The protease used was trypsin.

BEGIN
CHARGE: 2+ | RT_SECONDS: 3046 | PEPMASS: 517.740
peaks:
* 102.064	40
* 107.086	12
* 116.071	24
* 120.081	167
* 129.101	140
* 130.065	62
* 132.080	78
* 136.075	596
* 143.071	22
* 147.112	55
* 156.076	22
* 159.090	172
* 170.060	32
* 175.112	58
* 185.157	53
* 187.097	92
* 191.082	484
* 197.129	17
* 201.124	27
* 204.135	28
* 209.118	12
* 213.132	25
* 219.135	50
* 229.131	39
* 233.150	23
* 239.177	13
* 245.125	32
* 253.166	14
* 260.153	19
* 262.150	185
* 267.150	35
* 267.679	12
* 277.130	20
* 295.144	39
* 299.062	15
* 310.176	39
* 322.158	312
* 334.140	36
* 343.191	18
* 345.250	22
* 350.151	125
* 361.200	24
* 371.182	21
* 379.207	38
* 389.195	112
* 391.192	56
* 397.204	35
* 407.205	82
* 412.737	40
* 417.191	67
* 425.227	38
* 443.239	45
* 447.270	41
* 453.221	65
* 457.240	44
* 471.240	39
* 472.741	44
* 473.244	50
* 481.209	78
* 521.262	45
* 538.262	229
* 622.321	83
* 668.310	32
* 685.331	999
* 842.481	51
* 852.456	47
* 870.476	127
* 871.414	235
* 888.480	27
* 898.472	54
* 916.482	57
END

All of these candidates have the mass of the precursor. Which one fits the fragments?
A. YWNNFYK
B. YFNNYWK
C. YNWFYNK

Answer: A

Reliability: 95%
What each peak is:
120.081 → imm. F
129.101 → y1-H2O
136.075 → imm. Y
147.112 → y1
159.090 → imm. W
310.176 → y2
322.158 → a2
350.151 → b2
457.240 → y3
668.310 → y5-NH3
685.331 → y5
871.414 → y6